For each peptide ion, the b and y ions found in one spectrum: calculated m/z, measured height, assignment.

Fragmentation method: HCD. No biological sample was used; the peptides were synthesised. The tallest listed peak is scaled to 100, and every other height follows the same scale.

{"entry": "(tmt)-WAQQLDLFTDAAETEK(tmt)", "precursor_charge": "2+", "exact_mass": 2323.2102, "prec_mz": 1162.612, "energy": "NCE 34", "mz": [376.276,416.250,487.287,505.318,606.366,615.345,735.409,743.404,806.446,856.488,877.483,971.515,992.510,1084.599,1093.557,1231.667,1240.626,1353.710,1447.742,1468.737,1581.821,1589.816,1709.880], "intensity": [88,54,45,27,49,49,16,43,20,31,71,100,18,37,30,28,32,40,30,22,21,13,11], "assignment": ["y1","b1","b2","y2","y3","b3","y4","b4","y5","b5","y6","b6","y7","b7","y8","b8","y9","y10","b10","y11","y12","b12","y13"]}

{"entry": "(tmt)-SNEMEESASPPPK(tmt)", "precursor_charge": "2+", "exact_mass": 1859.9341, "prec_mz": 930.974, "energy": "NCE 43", "mz": [317.202,376.276,413.255,431.245,473.328,560.288,570.381,667.434,691.328,820.371,949.413,1036.445,1107.483,1194.515], "intensity": [33,72,15,34,71,100,58,20,47,56,37,25,6,3], "assignment": ["b1","y1","y6++","b2","y2","b3","y3","y4","b4","b5","b6","b7","b8","b9"]}

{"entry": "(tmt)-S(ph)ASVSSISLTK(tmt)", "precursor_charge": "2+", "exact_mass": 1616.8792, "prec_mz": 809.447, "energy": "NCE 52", "mz": [376.276,397.169,468.206,477.323,590.407,677.440], "intensity": [100,34,4,57,19,20], "assignment": ["y1","b1","b2","y2","y3","y4"]}

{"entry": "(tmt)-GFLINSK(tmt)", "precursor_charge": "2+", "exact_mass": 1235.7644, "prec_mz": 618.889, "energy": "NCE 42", "mz": [287.192,376.276,434.260,463.308,547.344,577.351,660.428,690.435,774.471,803.519,861.503,950.587], "intensity": [61,33,100,34,86,48,28,21,15,8,3,4], "assignment": ["b1","y1","b2","y2","b3","y3","b4","y4","b5","y5","b6","y6"]}

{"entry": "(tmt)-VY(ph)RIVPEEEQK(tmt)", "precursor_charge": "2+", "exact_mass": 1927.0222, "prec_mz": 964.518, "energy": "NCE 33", "mz": [329.239,376.276,504.334,572.268,633.377,678.888,712.855,728.369,762.419,776.884,800.403,841.453,891.462,940.522,988.515,1037.575,1087.583,1166.617,1200.667,1295.660,1424.702], "intensity": [21,83,69,6,37,4,4,21,32,7,6,17,5,81,100,1,13,11,6,6,3], "assignment": ["b1","y1","y2","b2","y3","y9++","b9++","b3","y4","b10++","y10++","b4","y5","b5","y6","b6","y7","b7","y8","b8","b9"]}